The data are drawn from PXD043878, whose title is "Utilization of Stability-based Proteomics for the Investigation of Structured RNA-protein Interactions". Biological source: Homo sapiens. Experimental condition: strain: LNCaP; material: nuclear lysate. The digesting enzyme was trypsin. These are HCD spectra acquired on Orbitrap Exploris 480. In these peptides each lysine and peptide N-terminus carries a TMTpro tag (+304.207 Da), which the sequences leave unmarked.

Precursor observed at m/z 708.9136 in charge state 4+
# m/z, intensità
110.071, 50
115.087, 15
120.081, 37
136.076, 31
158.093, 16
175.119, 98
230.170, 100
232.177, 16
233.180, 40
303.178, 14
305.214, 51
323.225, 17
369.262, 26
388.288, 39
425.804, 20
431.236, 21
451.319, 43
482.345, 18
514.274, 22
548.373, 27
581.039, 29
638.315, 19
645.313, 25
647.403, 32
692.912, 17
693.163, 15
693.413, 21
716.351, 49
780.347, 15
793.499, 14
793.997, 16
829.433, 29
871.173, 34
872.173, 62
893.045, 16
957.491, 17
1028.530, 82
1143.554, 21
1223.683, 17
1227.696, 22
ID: KLLTEKDAQIAMM(+15.99)QQR (uncertain) or KLLTEKDAQIAM(+15.99)MQQR (uncertain)
The peaks do not settle the modification site.
Assigned peaks (first sequence): 175.119: y1; 1028.530: y9-CH4SO; 305.214: cleaved tag; 716.351: y6-CH4SO; 647.403: b9+++; 829.433: y7-CH4SO; 581.039: b7+++; 369.262: b1++; 645.313: y5-CH4SO; 514.274: y4-CH4SO; 1143.554: y10-CH4SO; 431.236: y3; 693.413: prec-CH4SO++++ 2nd isotope; 425.804: b2++; 482.345: b3++; 692.912: prec-CH4SO++++; 957.491: y8-CH4SO; 158.093: y1-NH3; 693.163: prec-CH4SO++++ isotope; 780.347: y6; 303.178: y2